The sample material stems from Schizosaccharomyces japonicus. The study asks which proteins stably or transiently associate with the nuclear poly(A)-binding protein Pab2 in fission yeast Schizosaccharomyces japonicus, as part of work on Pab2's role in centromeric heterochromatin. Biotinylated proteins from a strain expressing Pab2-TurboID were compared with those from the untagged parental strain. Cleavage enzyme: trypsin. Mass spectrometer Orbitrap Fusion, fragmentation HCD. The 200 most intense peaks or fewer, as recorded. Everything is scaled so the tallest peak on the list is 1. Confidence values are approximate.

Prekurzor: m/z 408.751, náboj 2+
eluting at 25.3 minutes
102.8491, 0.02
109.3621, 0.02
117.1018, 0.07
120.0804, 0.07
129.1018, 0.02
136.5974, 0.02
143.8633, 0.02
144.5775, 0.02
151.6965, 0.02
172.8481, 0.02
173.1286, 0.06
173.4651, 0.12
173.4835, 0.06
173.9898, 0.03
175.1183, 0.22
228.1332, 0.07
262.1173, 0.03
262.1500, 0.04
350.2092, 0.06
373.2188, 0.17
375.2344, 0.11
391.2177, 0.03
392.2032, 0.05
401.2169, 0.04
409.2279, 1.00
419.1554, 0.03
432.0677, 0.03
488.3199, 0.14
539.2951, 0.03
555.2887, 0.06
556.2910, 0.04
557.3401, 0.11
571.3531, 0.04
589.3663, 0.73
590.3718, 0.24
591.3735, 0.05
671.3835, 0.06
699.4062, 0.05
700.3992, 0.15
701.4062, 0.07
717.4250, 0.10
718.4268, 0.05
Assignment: VQTLLSR
Reliability: 99%
Intensity explained: 48%
Bond coverage: 6 of 6
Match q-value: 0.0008
From protein: Acetolactate synthase (ilv1, B6K5L0)
Residues: 289-295
Protein's organism: Schizosaccharomyces japonicus
Matched peaks:
175.12,y1
228.13,b2
262.15,y2
350.21,y6-H2O++
375.23,y3
488.32,y4
571.35,y5-H2O
589.37,y5
590.37,y5 iso1
591.37,y5 iso2
699.41,y6-H2O
700.40,y6-NH3
701.41,y6-NH3 iso1
717.43,y6
718.43,y6 iso1